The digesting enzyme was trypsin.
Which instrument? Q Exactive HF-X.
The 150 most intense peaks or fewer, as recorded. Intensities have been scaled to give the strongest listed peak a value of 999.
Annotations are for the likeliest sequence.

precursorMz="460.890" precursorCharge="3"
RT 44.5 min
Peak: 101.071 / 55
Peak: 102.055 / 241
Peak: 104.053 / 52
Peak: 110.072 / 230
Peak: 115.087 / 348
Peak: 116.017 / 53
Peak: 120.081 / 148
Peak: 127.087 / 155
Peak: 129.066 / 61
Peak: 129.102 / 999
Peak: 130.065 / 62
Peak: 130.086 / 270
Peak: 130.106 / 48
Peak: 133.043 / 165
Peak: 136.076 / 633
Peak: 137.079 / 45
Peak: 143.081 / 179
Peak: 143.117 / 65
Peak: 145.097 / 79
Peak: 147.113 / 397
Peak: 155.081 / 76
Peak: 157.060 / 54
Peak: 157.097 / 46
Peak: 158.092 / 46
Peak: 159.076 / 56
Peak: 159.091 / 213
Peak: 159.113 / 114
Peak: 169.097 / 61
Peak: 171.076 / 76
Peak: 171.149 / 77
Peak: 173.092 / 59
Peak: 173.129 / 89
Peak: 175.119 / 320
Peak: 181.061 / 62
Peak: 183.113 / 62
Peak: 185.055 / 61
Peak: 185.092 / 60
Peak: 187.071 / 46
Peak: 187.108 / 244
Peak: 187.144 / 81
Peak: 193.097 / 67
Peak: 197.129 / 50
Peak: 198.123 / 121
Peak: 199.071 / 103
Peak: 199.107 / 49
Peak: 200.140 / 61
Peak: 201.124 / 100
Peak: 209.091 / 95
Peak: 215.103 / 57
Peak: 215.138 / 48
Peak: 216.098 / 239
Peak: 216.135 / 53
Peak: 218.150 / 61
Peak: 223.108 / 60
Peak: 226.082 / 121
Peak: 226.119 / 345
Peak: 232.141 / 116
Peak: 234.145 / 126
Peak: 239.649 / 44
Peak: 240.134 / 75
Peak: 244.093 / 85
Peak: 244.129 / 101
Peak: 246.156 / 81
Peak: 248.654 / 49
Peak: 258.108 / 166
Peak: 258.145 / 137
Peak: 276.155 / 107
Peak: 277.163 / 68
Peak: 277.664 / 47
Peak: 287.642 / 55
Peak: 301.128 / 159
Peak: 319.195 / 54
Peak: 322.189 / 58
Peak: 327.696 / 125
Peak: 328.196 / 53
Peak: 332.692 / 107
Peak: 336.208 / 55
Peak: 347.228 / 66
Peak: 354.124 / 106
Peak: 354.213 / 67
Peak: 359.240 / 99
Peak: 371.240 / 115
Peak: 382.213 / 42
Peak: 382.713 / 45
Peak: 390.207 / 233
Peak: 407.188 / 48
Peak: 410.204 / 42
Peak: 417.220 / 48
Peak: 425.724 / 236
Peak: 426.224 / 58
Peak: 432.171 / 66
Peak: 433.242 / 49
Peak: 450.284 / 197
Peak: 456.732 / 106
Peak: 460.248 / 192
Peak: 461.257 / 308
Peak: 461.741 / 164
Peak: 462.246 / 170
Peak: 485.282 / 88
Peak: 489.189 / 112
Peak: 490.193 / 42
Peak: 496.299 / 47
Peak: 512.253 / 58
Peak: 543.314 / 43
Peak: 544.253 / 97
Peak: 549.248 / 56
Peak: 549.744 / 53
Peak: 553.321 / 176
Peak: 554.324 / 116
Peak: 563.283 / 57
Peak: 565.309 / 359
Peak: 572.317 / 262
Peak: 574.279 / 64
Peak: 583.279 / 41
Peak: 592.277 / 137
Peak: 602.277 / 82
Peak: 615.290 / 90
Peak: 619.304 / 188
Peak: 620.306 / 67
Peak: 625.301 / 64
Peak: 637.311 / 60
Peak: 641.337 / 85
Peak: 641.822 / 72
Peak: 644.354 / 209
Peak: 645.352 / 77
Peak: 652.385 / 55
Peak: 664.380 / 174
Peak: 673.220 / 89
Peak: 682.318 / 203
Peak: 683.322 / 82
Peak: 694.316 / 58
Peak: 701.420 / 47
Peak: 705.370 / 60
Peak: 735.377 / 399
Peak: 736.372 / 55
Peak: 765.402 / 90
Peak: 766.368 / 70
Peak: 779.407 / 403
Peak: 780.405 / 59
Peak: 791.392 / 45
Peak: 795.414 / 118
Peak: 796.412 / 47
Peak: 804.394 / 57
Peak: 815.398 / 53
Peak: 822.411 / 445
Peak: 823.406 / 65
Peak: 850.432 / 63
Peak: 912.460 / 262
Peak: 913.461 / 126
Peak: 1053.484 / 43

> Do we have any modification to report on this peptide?
Nope.

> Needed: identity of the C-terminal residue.
It is lysine (K).

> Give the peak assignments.
imm Q 101.071
imm E 102.055
imm M 104.053
imm H 110.072
y1-H2O 129.102
y1-NH3 130.086
y1-H2O iso1 130.106
y1 147.113
a2 216.098
b2-H2O 226.082
b2 244.093
y2-H2O 258.145
y2 276.155
y8^2 456.732
y9-NH3^2 512.253
y4 544.253
y5 615.290
y11-NH3^2 625.301
b7 766.368
y7 815.398
y8 912.460
y8 iso1 913.461

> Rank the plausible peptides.
NEPQPSIAHMEK (confident)

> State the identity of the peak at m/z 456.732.
The ion observed at m/z 456.732 is y8^2. It represents the last 8 residues (PSIAHMEK), charge 2+.